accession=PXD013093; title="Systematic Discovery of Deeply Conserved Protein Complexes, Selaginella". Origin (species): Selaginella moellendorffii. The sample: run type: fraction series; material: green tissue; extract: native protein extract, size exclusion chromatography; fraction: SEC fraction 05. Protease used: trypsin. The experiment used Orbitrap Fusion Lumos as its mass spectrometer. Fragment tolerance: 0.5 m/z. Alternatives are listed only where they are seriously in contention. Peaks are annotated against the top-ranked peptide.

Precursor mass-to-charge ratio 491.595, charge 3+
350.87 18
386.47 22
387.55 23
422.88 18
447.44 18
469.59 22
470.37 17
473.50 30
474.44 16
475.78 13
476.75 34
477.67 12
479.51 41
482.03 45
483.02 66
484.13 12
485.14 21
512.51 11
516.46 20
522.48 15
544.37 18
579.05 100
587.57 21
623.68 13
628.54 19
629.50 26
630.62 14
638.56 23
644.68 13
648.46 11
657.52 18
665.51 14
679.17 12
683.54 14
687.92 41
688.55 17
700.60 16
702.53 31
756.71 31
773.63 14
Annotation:
m/z 350.87: b7(2+)
m/z 386.47: b8(2+)
m/z 387.55: y8(2+)
m/z 422.88: y9(2+)
m/z 479.51: b10(2+) or y10(2+)
m/z 516.46: y5
m/z 587.57: y6
m/z 623.68: y13(2+)
m/z 628.54: b13(2+)
m/z 629.50: b6
m/z 630.62: b6 13C
m/z 700.60: b7
m/z 702.53: y7
m/z 773.63: y8
Candidate: LNSNSLAADANALAK 99%
Mods: none; Theoretical neutral mass: 1471.7631 Da; Measured neutral mass: 1471.763 Da; Order taken from the database: L1-N2, S3-L6, N11-L13, A14-K15